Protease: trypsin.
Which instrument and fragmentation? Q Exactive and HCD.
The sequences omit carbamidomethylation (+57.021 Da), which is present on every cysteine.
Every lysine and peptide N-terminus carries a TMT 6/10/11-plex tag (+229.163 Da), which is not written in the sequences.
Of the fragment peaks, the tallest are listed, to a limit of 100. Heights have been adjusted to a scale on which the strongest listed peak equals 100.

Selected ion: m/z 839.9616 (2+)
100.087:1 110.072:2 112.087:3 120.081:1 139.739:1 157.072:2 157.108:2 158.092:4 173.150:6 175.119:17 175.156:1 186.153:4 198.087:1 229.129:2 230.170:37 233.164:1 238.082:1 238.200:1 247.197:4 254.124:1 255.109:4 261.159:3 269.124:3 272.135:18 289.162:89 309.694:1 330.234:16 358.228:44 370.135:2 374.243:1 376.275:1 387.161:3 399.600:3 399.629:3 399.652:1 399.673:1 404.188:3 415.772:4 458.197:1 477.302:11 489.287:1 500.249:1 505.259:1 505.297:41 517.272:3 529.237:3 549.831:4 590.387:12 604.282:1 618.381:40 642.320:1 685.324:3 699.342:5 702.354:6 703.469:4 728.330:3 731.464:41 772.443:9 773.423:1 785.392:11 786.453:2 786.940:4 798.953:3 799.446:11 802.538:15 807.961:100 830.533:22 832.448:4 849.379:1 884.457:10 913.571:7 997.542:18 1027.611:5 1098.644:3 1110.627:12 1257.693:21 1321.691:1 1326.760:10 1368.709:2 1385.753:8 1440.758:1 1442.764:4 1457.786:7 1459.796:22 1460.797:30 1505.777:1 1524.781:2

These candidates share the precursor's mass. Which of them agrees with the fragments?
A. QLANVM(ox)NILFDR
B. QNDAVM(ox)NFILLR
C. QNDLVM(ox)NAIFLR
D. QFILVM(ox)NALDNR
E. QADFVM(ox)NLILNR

It's D: QFILVM(ox)NALDNR.

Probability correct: 99%
Labelled peaks: y1 175.119; y2 289.162; y3 404.188; y4 517.272; y6 702.354; y11 1321.691; b1 358.228; b2 505.297; b3 618.381; b4 731.464; b5 830.533; y1-H2O 157.108; y1-NH3 158.092; y2-NH3 272.135; y3-NH3 387.161; y4-NH3 500.249; y6-NH3 685.324; y7-CH4SO 785.392; y8-CH4SO 884.457; y9-CH4SO 997.542; y10-CH4SO 1110.627; y11-CH4SO 1257.693; b6-CH4SO 913.571; b7-CH4SO 1027.611; b8-CH4SO 1098.644; b10-CH4SO 1326.760; a1 330.234; a2 477.302; a3 590.387; a4 703.469; a5 802.538; parent-CH4SO 2+ 807.961; int. FI-CO 233.164; int. FI 261.159; int. FIL 374.243; imm R-NH3 112.087; imm F 120.081; tag ion 230.170